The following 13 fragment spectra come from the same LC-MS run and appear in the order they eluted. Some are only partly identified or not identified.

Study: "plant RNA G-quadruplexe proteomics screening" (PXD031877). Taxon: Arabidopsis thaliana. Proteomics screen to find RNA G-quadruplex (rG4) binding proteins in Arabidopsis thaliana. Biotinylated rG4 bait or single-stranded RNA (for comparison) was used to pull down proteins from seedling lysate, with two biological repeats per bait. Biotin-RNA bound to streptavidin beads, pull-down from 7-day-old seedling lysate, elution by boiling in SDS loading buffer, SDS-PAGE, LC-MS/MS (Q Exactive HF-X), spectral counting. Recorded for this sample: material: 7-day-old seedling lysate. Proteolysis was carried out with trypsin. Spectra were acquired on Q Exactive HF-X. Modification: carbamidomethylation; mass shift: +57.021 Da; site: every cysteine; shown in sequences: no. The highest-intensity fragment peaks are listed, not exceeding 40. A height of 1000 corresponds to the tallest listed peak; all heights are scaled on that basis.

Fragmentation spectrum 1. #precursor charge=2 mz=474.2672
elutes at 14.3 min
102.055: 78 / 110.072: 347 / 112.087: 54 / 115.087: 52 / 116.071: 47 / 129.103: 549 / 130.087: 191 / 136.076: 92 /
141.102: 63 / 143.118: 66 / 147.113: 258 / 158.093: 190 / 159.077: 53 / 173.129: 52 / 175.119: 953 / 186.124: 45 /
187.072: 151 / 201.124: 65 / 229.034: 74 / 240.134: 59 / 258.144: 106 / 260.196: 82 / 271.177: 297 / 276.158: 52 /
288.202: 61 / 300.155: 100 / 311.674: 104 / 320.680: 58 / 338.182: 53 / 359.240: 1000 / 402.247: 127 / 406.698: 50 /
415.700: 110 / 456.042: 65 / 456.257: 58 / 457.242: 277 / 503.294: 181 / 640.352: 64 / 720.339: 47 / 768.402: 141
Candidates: no reliable match

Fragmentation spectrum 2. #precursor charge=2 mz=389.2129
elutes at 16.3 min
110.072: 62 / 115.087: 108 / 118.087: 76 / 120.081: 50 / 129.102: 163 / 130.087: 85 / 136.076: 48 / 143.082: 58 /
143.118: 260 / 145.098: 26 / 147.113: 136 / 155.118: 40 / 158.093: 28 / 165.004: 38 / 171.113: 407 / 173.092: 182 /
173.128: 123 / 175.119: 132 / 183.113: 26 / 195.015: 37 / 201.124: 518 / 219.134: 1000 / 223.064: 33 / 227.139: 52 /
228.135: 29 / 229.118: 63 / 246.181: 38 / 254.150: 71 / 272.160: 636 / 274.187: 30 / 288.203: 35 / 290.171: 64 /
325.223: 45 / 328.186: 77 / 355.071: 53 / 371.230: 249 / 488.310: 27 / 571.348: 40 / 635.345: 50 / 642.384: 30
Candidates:
1) AAM(ox)ELVK | fairly high
Molecular formula: C33H60N8O11S
Fragment assignments:
129.102 → y1-H2O
147.113 → y1
115.087 → a2
130.087 → y1-NH3
143.082 → b2
635.345 → y5
571.348 → y5-CH4SO
246.181 → y2
642.384 → y6-CH4SO
488.310 → y4

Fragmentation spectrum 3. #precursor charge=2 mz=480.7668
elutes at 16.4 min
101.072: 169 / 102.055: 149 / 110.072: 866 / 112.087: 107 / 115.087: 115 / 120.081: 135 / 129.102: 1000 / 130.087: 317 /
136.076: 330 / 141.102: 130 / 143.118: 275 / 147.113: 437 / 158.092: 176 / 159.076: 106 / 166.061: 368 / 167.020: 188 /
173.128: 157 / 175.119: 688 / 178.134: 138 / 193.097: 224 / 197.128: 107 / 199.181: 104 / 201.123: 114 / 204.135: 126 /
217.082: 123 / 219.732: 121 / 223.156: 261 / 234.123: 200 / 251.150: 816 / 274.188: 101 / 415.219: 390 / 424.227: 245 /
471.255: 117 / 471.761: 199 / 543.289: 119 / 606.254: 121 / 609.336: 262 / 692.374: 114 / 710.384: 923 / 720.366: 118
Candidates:
1) LHTTAYVR | fairly high
Molecular formula: C43H69N13O12
Fragment assignments:
710.384 → y6
110.072 → H immonium
251.150 → b2
175.119 → y1
415.219 → y7-H2O^2
136.076 → Y immonium
609.336 → y5
223.156 → a2
424.227 → y7^2
471.761 → parent-H2O^2
158.092 → y1-NH3
692.374 → y6-H2O
112.087 → R-NH3 immonium
274.188 → y2

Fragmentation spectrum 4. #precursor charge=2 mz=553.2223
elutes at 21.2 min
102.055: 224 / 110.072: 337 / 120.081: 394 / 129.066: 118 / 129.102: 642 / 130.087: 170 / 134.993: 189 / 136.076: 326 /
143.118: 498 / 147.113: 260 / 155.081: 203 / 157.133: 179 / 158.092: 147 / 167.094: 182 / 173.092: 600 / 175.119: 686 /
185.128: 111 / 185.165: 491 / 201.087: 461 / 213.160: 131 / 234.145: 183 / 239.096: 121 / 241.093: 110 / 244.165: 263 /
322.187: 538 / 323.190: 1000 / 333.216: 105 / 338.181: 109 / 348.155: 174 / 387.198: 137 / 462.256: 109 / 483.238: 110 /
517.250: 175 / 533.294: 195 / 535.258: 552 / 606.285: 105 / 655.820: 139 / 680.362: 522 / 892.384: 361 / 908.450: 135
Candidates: no confident match

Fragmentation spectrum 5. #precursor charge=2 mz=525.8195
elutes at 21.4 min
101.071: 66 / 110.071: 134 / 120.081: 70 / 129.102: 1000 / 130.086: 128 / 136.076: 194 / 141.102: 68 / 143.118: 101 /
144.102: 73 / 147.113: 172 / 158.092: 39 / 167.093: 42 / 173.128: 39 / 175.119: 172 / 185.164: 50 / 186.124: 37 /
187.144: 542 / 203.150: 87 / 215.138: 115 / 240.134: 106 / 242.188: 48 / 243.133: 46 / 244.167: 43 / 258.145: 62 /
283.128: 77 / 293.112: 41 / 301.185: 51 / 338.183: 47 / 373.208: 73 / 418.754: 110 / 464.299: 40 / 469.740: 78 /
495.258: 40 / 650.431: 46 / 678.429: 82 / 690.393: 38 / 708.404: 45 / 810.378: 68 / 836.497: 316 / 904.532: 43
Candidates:
1) TIPRPIPEK | fairly high
Molecular formula: C48H83N13O13
Fragment assignments:
129.102 → y1-H2O
187.144 → a2
836.497 → y7
147.113 → y1
130.086 → y1-NH3
215.138 → b2
418.754 → y7^2
678.429 → b6
373.208 → y3
258.145 → y2-H2O
650.431 → a6
904.532 → b8
464.299 → internal IPRP
690.393 → internal PRPIPE

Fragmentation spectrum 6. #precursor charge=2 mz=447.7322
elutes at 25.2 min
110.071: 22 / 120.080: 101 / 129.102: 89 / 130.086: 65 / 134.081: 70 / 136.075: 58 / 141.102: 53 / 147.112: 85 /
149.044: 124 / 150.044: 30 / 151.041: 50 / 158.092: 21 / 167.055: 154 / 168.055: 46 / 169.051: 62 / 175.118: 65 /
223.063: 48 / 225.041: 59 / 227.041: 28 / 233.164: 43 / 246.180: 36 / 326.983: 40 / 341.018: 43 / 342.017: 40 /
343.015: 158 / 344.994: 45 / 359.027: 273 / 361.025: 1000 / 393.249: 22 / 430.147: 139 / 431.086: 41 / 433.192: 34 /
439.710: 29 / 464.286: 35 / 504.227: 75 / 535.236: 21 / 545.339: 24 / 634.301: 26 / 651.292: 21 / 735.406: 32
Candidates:
1) LFVSEDGK | fairly high
Molecular formula: C40H63N9O14
Fragment assignments:
120.080 → F immonium
129.102 → y1-H2O
147.112 → y1
130.086 → y1-NH3
233.164 → a2
634.301 → y6
535.236 → y5

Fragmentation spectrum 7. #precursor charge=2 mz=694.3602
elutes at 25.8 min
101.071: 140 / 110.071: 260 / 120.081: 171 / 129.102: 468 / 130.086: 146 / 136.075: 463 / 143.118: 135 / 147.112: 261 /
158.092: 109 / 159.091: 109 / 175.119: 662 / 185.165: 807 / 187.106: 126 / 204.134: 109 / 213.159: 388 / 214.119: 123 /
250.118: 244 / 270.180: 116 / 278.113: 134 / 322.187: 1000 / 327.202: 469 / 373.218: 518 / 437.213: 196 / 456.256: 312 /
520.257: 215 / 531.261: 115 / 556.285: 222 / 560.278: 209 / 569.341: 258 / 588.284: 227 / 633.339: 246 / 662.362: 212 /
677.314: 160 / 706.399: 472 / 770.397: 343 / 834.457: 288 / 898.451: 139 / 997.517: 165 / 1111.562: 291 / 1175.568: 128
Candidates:
1) LVNYQHLM(ox)PTR | high
Molecular formula: C61H98N18O17S
Fragment assignments:
185.165 → a2
175.119 → y1
373.218 → y3
706.399 → y6-CH4SO
327.202 → b3
136.075 → Y immonium
213.159 → b2
770.397 → y6
456.256 → y4-CH4SO
1111.562 → y9-CH4SO
834.457 → y7-CH4SO
110.071 → H immonium
569.341 → y5-CH4SO
633.339 → y5
250.118 → internal NY-CO
588.284 → y9^2
556.285 → y9-CH4SO^2
520.257 → y4
662.362 → parent-CH4SO^2
997.517 → y8-CH4SO
101.071 → Q immonium
898.451 → y7
278.113 → internal NY
1175.568 → y9
214.119 → internal VN
531.261 → y8^2
158.092 → y1-NH3

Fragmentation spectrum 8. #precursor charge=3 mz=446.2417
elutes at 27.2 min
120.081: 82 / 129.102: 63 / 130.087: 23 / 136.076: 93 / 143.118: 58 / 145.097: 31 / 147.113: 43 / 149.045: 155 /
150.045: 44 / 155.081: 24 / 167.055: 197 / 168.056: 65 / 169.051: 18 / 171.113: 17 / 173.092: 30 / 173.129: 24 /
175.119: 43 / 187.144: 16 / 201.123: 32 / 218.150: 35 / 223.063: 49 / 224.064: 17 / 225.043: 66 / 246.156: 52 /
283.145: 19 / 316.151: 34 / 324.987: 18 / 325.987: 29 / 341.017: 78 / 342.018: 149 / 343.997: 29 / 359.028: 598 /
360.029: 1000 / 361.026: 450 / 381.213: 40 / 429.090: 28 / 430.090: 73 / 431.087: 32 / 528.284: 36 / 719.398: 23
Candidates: unassigned

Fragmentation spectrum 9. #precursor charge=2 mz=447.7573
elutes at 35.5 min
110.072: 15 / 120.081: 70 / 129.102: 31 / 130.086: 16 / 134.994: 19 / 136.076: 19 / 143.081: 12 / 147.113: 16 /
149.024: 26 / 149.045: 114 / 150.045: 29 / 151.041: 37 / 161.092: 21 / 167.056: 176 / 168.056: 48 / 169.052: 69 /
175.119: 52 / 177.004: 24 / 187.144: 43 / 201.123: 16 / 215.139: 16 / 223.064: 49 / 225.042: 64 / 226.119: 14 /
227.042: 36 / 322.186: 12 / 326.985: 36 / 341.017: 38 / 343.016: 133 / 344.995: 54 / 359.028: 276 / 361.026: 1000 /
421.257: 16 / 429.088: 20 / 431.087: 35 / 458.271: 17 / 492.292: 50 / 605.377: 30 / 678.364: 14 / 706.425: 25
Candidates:
1) TSTLAVFR | fairly high
Molecular formula: C40H67N11O12
Fragment assignments:
120.081 → F immonium
175.119 → y1
492.292 → y4
605.377 → y5
706.425 → y6
161.092 → a2
421.257 → y3
322.186 → y2

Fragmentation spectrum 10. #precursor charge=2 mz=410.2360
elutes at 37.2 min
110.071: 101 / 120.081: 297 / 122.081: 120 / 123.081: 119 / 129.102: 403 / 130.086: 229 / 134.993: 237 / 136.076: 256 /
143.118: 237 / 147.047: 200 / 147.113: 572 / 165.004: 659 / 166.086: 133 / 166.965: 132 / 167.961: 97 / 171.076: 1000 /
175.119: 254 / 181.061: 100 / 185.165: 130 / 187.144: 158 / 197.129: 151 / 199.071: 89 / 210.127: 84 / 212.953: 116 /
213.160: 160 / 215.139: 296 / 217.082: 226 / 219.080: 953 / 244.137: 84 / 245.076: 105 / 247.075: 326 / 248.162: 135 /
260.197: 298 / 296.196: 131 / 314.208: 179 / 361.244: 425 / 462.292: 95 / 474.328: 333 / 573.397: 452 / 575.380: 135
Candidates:
1) DMVITLK | fairly high
Molecular formula: C36H66N8O11S
Fragment assignments:
219.080 → a2
147.113 → y1
573.397 → y5
361.244 → y3
129.102 → y1-H2O
474.328 → y4
247.075 → b2
260.197 → y2
130.086 → y1-NH3
314.208 → internal VIT
296.196 → internal VIT-H2O

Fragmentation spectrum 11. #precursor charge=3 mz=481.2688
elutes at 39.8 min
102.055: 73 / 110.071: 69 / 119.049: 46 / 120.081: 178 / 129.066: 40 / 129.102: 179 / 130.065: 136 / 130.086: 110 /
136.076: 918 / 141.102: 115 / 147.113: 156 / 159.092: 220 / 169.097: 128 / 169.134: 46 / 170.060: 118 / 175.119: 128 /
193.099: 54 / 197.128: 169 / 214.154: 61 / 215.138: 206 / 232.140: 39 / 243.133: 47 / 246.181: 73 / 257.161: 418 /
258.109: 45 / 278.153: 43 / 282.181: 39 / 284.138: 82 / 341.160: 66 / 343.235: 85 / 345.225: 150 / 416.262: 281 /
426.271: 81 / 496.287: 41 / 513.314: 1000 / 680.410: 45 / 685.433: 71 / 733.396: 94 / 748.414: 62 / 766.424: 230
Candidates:
1) KPVTPWGYPALGR | high
Molecular formula: C69H104N18O16
Fragment assignments:
513.314 → y5
136.076 → Y immonium
257.161 → y5^2
416.262 → y4
766.424 → b7
159.092 → W immonium
197.128 → internal PV
345.225 → y3
169.097 → internal PA
175.119 → y1
141.102 → internal PA-CO
733.396 → y7
284.138 → internal PW
426.271 → b4
341.160 → internal PWG
748.414 → b7-H2O
169.134 → internal PV-CO
496.287 → y5-NH3
232.140 → y2
282.181 → internal PAL

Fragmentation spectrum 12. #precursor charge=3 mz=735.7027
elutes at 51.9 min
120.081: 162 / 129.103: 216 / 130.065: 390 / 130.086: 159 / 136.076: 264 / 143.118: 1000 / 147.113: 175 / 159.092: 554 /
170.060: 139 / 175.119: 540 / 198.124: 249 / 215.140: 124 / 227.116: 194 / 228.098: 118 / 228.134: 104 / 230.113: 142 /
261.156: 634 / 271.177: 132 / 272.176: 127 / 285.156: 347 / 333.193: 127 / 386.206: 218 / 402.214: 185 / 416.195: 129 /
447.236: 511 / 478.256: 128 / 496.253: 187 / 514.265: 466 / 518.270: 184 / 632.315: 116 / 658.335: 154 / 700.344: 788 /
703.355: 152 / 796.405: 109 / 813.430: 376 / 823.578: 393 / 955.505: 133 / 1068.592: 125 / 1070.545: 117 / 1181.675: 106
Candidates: no peptide assigned

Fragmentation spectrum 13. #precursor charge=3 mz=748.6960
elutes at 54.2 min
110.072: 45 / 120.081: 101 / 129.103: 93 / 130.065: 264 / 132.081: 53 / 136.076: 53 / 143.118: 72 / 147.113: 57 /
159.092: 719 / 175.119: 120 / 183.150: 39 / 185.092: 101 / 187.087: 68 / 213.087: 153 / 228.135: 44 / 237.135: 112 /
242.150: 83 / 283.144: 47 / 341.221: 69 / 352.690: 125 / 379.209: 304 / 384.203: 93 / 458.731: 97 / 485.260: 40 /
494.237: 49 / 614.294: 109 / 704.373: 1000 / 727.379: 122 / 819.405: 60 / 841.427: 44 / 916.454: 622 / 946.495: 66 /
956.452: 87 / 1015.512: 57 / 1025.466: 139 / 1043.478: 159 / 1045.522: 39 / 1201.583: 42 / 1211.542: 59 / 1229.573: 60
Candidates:
1) VHFTEINDSWVPDPLDGFR | high
Molecular formula: C103H146N26O31
Fragment assignments:
704.373 → y6
159.092 → W immonium
916.454 → y8
379.209 → y3
1043.478 → b9
213.087 → internal PD
1025.466 → b9-H2O
352.690 → y6^2
727.379 → b6
175.119 → y1
237.135 → b2
614.294 → b5
185.092 → internal PD-CO
120.081 → F immonium
458.731 → y8^2
384.203 → b3
956.452 → b8
1229.573 → b10
819.405 → y7
1211.542 → b10-H2O
1015.512 → y9
494.237 → y4
110.072 → H immonium
841.427 → b7
228.135 → internal IN